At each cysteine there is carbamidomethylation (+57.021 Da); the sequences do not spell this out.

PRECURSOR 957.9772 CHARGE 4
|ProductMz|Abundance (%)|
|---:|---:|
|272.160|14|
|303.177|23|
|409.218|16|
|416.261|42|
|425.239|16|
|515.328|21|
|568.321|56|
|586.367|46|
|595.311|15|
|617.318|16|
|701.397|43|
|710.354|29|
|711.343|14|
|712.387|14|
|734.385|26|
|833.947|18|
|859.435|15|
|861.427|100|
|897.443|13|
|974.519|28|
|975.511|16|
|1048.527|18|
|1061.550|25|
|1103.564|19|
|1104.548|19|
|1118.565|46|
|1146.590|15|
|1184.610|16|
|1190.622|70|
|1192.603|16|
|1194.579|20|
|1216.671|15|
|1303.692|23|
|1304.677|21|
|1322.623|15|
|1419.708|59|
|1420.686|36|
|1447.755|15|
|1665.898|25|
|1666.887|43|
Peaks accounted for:
mz,ion
861.427,y7
1419.708,y13
586.367,y5
1118.565,y10
701.397,y6
416.261,y3
1420.686,y25-NH3 2+
710.354,y13 2+
974.519,y8
1061.550,y9
303.177,y2
515.328,y4
1048.527,y19 2+
425.239,b4-H2O
859.435,b8
712.387,b7-H2O
897.443,y32 4+
Putative peptide: EILSSTVELVQNEYQGNTKFEPGFGSLCDAVIQR (prob. 90%)
PTMs: only the fixed ones
Molecular formula: C167H262N44O57S
Intensity explained: 52%
Cleavages seen: 13 of 33
Protein's organism: Phaeodactylum tricornutum
Observed mass: 3827.880 Da

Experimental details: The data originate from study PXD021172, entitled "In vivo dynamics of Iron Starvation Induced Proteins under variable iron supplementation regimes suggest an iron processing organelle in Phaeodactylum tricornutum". The analysed material came from Phaeodactylum tricornutum. Sample details: material: cells. Digestion protease: trypsin. Instrument of acquisition: Q Exactive Plus.